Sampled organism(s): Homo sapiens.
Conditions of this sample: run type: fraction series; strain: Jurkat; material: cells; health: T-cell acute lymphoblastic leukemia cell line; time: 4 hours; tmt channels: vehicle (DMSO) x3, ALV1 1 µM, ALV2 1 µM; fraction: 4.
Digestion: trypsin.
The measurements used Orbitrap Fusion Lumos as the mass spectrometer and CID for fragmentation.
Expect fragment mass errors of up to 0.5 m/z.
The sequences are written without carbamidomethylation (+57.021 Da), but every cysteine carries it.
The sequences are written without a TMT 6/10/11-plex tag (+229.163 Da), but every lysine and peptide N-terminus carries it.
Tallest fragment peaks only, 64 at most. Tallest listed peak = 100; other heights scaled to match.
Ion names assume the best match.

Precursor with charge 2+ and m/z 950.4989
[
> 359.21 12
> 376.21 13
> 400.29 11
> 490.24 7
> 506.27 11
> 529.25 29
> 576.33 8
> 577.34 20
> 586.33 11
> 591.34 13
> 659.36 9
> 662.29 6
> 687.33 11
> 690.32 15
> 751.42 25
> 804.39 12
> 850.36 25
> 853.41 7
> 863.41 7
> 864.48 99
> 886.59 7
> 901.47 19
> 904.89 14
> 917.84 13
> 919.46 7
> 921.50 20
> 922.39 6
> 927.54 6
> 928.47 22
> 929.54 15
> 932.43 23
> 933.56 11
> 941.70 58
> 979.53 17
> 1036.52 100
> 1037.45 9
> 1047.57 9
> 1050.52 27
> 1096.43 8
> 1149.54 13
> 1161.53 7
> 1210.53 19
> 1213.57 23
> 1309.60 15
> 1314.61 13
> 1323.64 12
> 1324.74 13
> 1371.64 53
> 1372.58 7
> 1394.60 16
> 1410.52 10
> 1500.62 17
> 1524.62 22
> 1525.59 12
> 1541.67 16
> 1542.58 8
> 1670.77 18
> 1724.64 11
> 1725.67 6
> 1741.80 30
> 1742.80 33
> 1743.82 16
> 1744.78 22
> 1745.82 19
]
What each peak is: y1 +K (376.21), y3 +TN (591.34), y4 +C (751.42), y5 +L (864.48), y6 +D (979.53), y7 +A (1050.52), y8 +Y (1213.57), y9 +T (1314.61), y10 +G (1371.64), y11 +E (1500.62), b2 +GI (400.29), b3 +E (529.25), b4 +G (586.33), b5 +T (687.33), b6 +Y (850.36), b7 +A (921.50), b8 +D (1036.52), b9 +L (1149.54), b10 +C (1309.60), b11 +T (1410.52), b12 +N (1524.62), y1-NH3 (359.21), a5 (659.36), p-H2O²⁺ (941.70), b7+i (922.39), b8+i (1037.45), y10+i (1372.58), b12+i (1525.59)
ID: GIEGTYADLCTNK 99%
Precursor error: +1.0 ppm | Intensity explained: 58% | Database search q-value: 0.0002 | Measured neutral mass: 1898.983 Da | Residues the ladder does not order: G1-I2